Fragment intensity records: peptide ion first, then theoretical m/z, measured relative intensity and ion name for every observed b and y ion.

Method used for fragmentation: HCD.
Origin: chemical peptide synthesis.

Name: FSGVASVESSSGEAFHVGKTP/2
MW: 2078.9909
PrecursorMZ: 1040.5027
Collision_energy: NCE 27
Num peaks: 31
217.12 8 y2+
235.11 4 b2+
292.13 11 b3+
391.20 14 b4+
402.23 25 y4+
462.23 16 b5+
501.30 8 y5+
549.27 9 b6+
638.36 21 y6+
648.34 8 b7+
777.38 11 b8+
785.43 6 y7+
809.89 11 y16++
845.41 23 y17++
856.47 8 y8+
864.41 4 b9+
923.45 22 y19++
932.45 20 b19++
951.44 7 b10+
982.97 100 b20++
1042.53 10 y10+
1129.56 14 y11+
1216.60 24 y12+
1224.54 8 b13+
1303.63 35 y13+
1432.67 39 y14+
1531.74 13 y15+
1579.70 6 b16+
1618.77 19 y16+
1678.77 14 b17+
1689.81 12 y17+

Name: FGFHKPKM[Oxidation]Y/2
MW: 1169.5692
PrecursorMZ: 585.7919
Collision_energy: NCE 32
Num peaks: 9
182.08 100 y1+
205.10 35 b2+
329.12 63 y2+
410.21 35 y6++
421.74 35 b7++
489.22 51 b4+
617.32 72 b5+
682.36 27 y5+
819.42 22 y6+

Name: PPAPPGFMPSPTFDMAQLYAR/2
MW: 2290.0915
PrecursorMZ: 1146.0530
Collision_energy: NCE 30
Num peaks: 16
175.12 2 y1+
195.11 2 b2+
266.15 6 b3+
363.20 7 b4+
664.35 3 b7+
795.39 7 b8+
852.44 11 y7+
964.96 2 y17++
979.47 2 b10+
1013.48 100 y18++
1049.00 3 y19++
1097.53 3 y20++
1312.64 3 y11+
1439.67 2 b14+
1496.72 21 y13+
1627.76 3 y14+

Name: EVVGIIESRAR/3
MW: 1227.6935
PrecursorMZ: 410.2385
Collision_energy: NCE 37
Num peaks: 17
175.12 15 y1+
201.63 1 y3++
229.12 6 b2+
245.15 23 y4++
246.16 6 y2+
309.67 4 y5++
366.21 30 y6++
422.75 15 y7++
451.26 100 y8++
489.29 8 y4+
492.28 1 b9++
500.80 37 y9++
550.33 1 y10++
618.33 12 y5+
731.42 11 y6+
844.50 4 y7+
901.52 4 y8+

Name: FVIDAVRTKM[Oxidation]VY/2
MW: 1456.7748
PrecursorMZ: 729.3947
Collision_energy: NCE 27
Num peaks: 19
182.08 34 y1+
247.14 100 b2+
281.15 13 y2+
360.23 6 b3+
428.18 11 y3+
475.26 14 b4+
492.27 7 y8++
549.78 6 y9++
589.32 24 b10++
606.33 80 y10++
638.86 43 b11++
655.86 14 y11++
801.46 11 b7+
813.43 22 y6+
912.50 19 y7+
983.53 28 y8+
1030.60 77 b9+
1098.56 59 y9+
1211.65 66 y10+

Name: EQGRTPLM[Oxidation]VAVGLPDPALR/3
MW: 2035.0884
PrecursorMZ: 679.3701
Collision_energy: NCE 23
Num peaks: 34
175.12 1 y1+
258.11 2 b2+
288.20 1 y2+
315.13 1 b3+
334.69 18 y6++
391.23 5 y7++
419.74 1 y8++
456.29 18 y4+
465.23 13 b8++
469.28 4 y9++
471.23 1 b4+
504.80 1 y10++
514.76 31 b9++
550.28 61 b10++
571.32 2 y5+
599.82 27 b11++
627.85 1 y12++
628.33 47 b12++
668.37 100 y6+
684.87 21 b13++
781.46 8 y7+
783.44 1 y15++
790.91 1 b15++
838.48 48 y8+
890.00 3 y17++
929.45 3 b8+
937.55 18 y9+
1008.58 5 y10+
1028.52 2 b9+
1099.56 4 b10+
1107.65 2 y11+
1198.62 1 b11+
1255.65 3 b12+
1368.73 2 b13+

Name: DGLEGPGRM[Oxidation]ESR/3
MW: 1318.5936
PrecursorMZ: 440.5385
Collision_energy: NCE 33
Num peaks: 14
173.06 15 b2+
175.12 7 y1+
262.15 45 y2+
286.14 13 b3+
347.67 1 y5++
376.18 3 y6++
391.19 3 y3+
415.18 1 b4+
424.71 21 y7++
453.22 97 y8++
517.74 100 y9++
538.23 3 y4+
574.28 12 y10++
602.79 6 y11++

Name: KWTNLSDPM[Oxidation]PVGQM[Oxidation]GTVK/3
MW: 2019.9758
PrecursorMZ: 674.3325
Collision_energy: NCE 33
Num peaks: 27
147.11 7 y1+
246.18 4 y2+
315.18 5 b2+
322.18 2 b5++
347.23 2 y3+
365.70 1 b6++
404.25 5 y4+
416.23 6 b3+
418.22 1 y8++
423.21 5 b7++
466.75 24 y9++
471.74 13 b8++
530.27 10 b4+
540.26 3 y10++
545.26 3 b9++
551.29 6 y5+
588.79 10 y11++
643.36 12 b5+
679.34 3 y6+
730.39 7 b6+
736.37 48 y7+
835.43 12 y8+
845.42 100 b7+
932.49 89 y9+
942.47 4 b8+
1079.52 2 y10+
1089.50 13 b9+

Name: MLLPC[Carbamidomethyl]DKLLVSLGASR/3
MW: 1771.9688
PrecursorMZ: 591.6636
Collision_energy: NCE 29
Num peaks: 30
175.12 4 y1+
245.13 68 b2+
262.15 2 y2+
295.67 1 y6++
333.19 4 y3+
345.20 1 y7++
358.22 18 b3+
390.21 47 y4+
486.26 3 b8++
503.29 14 y5+
542.80 3 b9++
579.85 1 y11++
590.33 52 y6+
592.33 59 b10++
615.30 3 b5+
659.86 7 y12++
689.39 25 y7+
708.39 100 y13++
730.33 1 b6+
756.42 4 b14++
764.93 28 y14++
802.48 11 y8+
821.47 5 y15++
858.42 3 b7+
915.56 7 y9+
971.51 7 b8+
1043.66 2 y10+
1084.59 6 b9+
1158.68 3 y11+
1318.71 1 y12+

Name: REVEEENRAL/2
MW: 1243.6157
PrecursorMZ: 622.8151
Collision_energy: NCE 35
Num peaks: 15
132.10 16 y1+
286.15 27 b2+
385.22 17 b3+
473.28 65 y4+
514.26 37 b4+
521.75 100 b8++
557.27 16 b9++
602.33 32 y5+
643.30 52 b5+
731.37 27 y6+
772.35 85 b6+
860.41 26 y7+
886.39 44 b7+
959.48 51 y8+
1088.52 54 y9+